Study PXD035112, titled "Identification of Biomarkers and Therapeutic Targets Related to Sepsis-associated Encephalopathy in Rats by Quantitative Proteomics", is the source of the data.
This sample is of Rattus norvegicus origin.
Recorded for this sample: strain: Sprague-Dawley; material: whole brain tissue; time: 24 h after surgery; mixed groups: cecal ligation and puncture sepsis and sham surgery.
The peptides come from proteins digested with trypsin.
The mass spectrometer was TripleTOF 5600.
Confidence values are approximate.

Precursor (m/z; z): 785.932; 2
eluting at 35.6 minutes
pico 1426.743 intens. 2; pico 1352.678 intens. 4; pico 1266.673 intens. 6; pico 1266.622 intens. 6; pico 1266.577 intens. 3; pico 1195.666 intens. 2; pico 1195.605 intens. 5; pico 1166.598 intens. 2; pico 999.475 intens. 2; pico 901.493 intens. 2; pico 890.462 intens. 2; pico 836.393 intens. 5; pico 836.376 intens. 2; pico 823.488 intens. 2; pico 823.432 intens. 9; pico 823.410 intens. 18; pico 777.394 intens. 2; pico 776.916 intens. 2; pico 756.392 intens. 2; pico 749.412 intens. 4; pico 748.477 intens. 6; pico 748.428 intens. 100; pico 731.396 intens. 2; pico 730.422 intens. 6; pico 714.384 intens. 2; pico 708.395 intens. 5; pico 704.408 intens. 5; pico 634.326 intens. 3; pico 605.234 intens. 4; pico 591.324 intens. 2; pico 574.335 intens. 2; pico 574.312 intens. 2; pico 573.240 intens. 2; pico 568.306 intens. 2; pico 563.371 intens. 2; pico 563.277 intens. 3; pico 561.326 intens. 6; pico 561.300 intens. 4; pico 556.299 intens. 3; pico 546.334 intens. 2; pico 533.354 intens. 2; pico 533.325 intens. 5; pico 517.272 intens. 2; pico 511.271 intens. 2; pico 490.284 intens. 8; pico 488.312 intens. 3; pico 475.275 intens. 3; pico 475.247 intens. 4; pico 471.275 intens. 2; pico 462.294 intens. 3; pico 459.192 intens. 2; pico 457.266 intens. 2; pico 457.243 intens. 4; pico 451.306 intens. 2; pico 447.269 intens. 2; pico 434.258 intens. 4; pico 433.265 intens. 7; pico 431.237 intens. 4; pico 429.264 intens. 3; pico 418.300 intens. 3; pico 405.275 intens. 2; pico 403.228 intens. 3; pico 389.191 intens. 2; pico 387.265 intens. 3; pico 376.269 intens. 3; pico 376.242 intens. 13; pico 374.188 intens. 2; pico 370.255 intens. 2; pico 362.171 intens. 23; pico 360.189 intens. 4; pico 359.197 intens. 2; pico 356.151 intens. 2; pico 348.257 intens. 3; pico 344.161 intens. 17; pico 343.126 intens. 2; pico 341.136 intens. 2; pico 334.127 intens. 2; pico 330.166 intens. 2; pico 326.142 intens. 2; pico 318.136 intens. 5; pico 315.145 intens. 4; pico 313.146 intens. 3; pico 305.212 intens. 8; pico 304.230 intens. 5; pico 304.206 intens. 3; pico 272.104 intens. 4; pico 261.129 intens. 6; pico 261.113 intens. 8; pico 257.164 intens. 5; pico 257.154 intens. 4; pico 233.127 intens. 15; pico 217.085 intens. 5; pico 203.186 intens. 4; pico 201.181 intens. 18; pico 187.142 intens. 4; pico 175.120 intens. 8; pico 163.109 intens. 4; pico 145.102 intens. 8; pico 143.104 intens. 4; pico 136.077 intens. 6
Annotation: imm Y at 136.077, y1+ at 175.120, y2-NH3+ at 257.164, whole tag at 305.212, a1+ at 348.257, b1+ at 376.242, y3+ at 387.265, a2+ at 405.275, b2+ at 433.265, a3+ at 462.294, y4+ at 488.312, b3+ at 490.284, b4+ at 561.326, b5+ at 708.395, y6-H2O+ at 730.422, y6-NH3+ at 731.396, y6+ at 748.428, precursor-H2O++ at 776.916, b6+ at 823.432, b9-H2O+ at 1166.598, y11+ at 1195.605
Rank 1: [+304.2054]-AGGAFDPYTLVR
Probability correct: 0.99
Mods: an iTRAQ 8-plex tag on the N-terminus
Chemical formula: C65[13C]7H111N18[15N]O20
Protein: Synaptogyrin-1 (Syngr1, Q62876)
Residues: 11-22
Residues whose order the peaks leave open: P7-Y8, L10-V11